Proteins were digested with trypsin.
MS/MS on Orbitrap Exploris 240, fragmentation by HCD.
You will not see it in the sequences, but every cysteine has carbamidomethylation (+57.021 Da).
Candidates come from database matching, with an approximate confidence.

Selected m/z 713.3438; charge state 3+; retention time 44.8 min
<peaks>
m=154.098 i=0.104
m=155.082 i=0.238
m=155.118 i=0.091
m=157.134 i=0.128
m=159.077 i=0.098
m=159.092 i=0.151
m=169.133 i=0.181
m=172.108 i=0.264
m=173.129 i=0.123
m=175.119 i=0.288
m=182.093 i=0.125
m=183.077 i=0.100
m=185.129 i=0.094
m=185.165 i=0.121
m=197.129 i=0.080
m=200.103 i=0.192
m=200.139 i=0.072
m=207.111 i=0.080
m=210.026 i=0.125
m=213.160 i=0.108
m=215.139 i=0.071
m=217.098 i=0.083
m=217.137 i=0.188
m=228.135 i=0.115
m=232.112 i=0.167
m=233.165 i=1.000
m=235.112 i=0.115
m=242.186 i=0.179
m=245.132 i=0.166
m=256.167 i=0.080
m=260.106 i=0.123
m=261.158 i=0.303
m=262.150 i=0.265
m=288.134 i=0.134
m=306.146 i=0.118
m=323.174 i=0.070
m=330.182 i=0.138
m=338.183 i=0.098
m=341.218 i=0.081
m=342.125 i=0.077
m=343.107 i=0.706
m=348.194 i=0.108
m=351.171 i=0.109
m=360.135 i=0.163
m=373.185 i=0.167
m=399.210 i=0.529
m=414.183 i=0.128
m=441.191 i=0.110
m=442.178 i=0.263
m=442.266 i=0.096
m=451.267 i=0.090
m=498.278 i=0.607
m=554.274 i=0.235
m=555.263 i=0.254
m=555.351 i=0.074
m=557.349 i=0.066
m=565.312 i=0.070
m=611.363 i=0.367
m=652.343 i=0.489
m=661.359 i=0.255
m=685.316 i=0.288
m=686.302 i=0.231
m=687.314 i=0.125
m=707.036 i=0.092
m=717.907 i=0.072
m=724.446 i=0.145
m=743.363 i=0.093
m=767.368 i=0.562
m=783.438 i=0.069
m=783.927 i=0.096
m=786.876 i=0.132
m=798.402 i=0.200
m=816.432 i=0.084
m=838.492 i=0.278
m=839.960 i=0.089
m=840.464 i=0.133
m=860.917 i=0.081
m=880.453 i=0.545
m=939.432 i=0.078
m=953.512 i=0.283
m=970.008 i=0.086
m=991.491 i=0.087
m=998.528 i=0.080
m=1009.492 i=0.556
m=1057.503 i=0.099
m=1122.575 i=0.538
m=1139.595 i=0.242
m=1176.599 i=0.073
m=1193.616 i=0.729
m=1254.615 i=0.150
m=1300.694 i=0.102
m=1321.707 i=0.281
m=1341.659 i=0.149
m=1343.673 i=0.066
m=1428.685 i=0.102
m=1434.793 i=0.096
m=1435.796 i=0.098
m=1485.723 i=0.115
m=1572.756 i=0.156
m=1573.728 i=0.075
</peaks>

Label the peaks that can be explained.
y1 at 175.119; y2 at 262.150; y3 at 399.210; y4 at 498.278; y5 at 611.363; y6 at 724.446; y7 at 838.492; y8 at 953.512; y9 at 1139.595; y10 at 1254.615; y11 at 1341.659; y12 at 1428.685; y13 at 1485.723; y13++ at 743.363; y14 at 1572.756; y14++ at 786.876; y17++ at 939.432; b2 at 261.158; b3 at 348.194; y9-NH3 at 1122.575; b3-H2O at 330.182; a2 at 233.165; int(FSA-H2O) at 288.134; int(FSA) at 306.146; int(NLI) at 341.218; imm. W at 159.092

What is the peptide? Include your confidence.
LFSAFSGSSDWDNLIVHSR (strong, 90%)

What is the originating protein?
Afadin- and alpha-actinin-binding protein (SSX2IP, Q9Y2D8), residues 495 to 513.